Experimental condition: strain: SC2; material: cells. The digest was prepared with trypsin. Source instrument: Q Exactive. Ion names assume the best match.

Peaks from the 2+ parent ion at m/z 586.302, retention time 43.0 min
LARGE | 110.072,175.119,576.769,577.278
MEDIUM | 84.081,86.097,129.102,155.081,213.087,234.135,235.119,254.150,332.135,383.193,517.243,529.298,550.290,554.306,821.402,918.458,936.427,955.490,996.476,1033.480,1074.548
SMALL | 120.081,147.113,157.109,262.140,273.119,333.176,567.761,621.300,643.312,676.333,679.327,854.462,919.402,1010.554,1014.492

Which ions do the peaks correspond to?
mz,ion
147.113,y1
262.140,y2
333.176,y3
529.298,y5
676.333,y6
918.458,y8
1074.548,y10
155.081,b2
254.150,b3
383.193,b4
643.312,b6
129.102,y1-H2O
854.462,y8-CH4SO
1010.554,y10-CH4SO
554.306,p-CH4SO 2+
84.081,imm(K-NH3)
86.097,imm(L/I)

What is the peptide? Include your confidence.
1) PGVEIM[Oxidation]PVADK	0.99

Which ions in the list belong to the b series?
b2, b3, b4 and b6.

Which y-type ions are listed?
y1, y2, y3, y5, y6, y8 and y10.

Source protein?
Cytochrome-c peroxidase (F7D13_15315, A0ABX6EKG8, Methylocystis rosea), residues 243 to 253 (other genes whose proteins hold it: 1).

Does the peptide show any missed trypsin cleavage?
None.